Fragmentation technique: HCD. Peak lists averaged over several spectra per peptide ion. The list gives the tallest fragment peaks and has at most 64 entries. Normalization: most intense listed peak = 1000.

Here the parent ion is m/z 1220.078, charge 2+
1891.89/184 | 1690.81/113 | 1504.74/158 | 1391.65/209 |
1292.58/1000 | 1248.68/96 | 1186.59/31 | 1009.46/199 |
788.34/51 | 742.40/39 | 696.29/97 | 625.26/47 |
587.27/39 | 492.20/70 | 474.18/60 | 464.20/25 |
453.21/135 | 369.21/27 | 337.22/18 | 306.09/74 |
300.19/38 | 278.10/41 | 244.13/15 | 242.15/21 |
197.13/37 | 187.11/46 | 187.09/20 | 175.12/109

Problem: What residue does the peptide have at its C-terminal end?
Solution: R, arginine.

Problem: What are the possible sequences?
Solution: SVLC(+31.99)IGGSWLVPADALEAGDYDR
How sure: 98%

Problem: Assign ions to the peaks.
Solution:
  175.12 y1
  453.21 y3
  625.26 y5
  696.29 y6
  1009.46 y9
  1292.58 y12
  1391.65 y13
  1504.74 y14
  1690.81 y15
  1891.89 y18
  187.11 b2
  300.19 b3
  197.13 internal VP

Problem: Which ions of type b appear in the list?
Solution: b2 and b3.

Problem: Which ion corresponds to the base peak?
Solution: It is y12 at m/z 1292.58: the last 12 residues (PADALEAGDYDR), charge 1+.